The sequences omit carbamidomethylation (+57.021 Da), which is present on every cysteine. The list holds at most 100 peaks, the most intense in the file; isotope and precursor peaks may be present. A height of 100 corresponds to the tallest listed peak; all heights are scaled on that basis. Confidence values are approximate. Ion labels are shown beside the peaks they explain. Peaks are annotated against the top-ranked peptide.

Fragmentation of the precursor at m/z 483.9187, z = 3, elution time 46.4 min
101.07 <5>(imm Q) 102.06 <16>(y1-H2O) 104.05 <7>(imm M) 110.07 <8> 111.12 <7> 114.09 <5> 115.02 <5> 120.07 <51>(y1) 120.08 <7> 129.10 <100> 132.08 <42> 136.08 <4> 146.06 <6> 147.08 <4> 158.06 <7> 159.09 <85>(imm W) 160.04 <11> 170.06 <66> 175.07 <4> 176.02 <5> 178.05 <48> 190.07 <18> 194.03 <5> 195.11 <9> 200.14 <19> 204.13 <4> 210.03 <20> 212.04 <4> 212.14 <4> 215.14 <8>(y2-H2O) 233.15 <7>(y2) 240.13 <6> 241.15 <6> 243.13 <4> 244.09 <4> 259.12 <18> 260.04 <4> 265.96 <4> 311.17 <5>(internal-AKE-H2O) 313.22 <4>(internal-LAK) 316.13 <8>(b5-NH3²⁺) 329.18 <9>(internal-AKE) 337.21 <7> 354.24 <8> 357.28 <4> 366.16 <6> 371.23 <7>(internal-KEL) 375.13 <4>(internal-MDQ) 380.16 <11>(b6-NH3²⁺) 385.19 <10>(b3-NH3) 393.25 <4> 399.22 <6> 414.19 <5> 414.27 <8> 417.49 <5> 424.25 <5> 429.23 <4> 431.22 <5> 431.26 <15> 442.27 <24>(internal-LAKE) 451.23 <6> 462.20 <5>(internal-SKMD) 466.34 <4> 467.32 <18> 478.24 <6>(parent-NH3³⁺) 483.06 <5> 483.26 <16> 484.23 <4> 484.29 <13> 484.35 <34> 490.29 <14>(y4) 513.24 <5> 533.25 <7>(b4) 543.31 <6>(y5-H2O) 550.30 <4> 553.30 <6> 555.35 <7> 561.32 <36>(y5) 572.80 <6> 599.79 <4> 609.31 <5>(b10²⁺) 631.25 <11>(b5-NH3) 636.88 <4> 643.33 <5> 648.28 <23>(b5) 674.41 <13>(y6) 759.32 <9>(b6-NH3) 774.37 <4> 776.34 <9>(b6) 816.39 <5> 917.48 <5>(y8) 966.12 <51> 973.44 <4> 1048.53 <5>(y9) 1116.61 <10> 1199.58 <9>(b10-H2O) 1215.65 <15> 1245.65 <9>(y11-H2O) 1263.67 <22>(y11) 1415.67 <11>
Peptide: WSKMDQLAKELT
Estimated probability: 99%
PTMs: none
Chemical formula: C64H104N16O20S
Bond coverage: 9 of 11
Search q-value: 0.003

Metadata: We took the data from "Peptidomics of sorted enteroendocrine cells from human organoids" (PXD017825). Sampled organism(s): Homo sapiens. Human ileal organoids engineered with Venus in the proglucagon locus were used to obtain GLP-1-producing L-cells by fluorescence-activated cell sorting. Venus-positive and Venus-negative sorted cell populations were compared by peptidomics to characterise the hormone content of L-cells. The sample: strain: hGLU-Venus ileal organoid line; material: FACS-sorted cells from ileal organoids; genotype: Venus knock-in at proglucagon locus; extract: peptide extract (acetonitrile precipitation, SPE, reduced and alkylated). Proteolytic digestion was not part of the sample preparation. Acquired on Q Exactive.